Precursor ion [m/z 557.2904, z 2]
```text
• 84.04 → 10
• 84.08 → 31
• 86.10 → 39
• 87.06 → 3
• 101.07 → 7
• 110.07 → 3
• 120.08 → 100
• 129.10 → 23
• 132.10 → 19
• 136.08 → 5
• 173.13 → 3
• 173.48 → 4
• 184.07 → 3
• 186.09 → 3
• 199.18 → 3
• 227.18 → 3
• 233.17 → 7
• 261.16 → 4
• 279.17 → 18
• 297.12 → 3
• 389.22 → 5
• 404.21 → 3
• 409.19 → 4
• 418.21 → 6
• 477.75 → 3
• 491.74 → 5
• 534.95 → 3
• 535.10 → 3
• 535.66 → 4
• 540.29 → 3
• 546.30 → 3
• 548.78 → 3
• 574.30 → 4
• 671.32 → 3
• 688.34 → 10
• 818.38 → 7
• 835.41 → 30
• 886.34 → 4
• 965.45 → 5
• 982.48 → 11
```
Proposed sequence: FLQGQNFFL
Confidence in the match: confident, 99%
Chemical formula: C55H76N12O13 | Calculated mass: 1112.5655 Da | Precursor error: +0.7 ppm | Species: Homo sapiens | Neutral mass: 1112.566 Da
Marked peaks: {"132.10": "y1", "279.17": "y2", "540.29": "y4", "261.16": "b2", "389.22": "b3", "574.30": "b5", "688.34": "b6", "835.41": "b7", "982.48": "b8", "671.32": "b6-NH3", "818.38": "b7-NH3", "965.45": "b8-NH3", "233.17": "a2", "548.78": "p-NH3 2+", "186.09": "int QG", "409.19": "int NFF", "84.04": "Imm-Q-NH3", "86.10": "Imm-L/I", "87.06": "Imm-N", "101.07": "Imm-Q", "120.08": "Imm-F"}

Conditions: The sample comes from Homo sapiens. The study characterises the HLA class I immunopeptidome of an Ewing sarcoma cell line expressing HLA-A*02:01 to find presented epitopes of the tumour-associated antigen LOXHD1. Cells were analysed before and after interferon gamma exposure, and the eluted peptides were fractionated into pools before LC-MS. Sample conditions: run type: fraction series; strain: SK-N-MC expressing HLA-A*02:01; material: cells; health: Ewing sarcoma; treatment: interferon gamma; dose: 100 IU/mL; time: 24 h; extract: HLA class I peptides (bb7.2 immunoprecipitation); fraction: 6. Data were acquired on peptides that had not been treated with a protease. Fragment spectra were generated by HCD and measured on Orbitrap Fusion.